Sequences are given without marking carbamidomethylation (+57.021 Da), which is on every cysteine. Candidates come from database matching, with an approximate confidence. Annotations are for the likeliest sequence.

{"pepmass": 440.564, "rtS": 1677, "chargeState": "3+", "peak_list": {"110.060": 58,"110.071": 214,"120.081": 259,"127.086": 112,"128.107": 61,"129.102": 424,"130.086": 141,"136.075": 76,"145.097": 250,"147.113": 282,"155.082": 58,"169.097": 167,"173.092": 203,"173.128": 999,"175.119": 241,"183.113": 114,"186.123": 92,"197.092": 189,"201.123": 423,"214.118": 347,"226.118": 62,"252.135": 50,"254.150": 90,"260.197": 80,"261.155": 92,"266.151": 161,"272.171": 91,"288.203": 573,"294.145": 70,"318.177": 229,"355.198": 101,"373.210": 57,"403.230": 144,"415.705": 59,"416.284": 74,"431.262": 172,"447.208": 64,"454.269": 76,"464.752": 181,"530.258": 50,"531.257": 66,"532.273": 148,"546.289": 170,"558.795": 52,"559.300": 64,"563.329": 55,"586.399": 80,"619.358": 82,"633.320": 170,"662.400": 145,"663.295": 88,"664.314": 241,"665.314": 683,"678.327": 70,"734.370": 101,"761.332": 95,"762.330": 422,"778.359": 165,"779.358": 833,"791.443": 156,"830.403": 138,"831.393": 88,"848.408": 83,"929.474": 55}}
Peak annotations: [(129.102, "y1-H2O"), (147.113, "y1"), (145.097, "a2"), (318.177, "y3"), (173.092, "b2"), (431.262, "y4"), (633.320, "y6"), (546.289, "y5"), (130.086, "y1-NH3"), (830.403, "y8-H2O"), (734.370, "y7"), (355.198, "b4-H2O"), (261.155, "y2"), (254.150, "b3-H2O"), (831.393, "y8-NH3"), (848.408, "y8"), (454.269, "b5-H2O"), (415.705, "y8-H2O++"), (155.082, "b2-H2O"), (373.210, "b4"), (929.474, "y9-H2O")]
Proposed peptides:
1) ATVTVNTSDLGNK [99%]
PTMs: none; Molecular formula: C54H94N16O22; Monoisotopic mass: 1318.6729 Da; Matched intensity: 27%; Cleavages seen: 10 of 12; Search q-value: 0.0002; Stretches of unproven order: A1-T2, V3-T4

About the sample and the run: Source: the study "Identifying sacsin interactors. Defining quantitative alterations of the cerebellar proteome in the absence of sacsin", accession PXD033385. Organisms in this study: Homo sapiens and Mus musculus. The sample: strain: C57BL/6; material: cerebellum; genotype: wild type; extract: whole tissue lysate (8 M urea); method: Orbitrap Exploris 480. Proteolytic enzyme: trypsin. Fragmentation by HCD.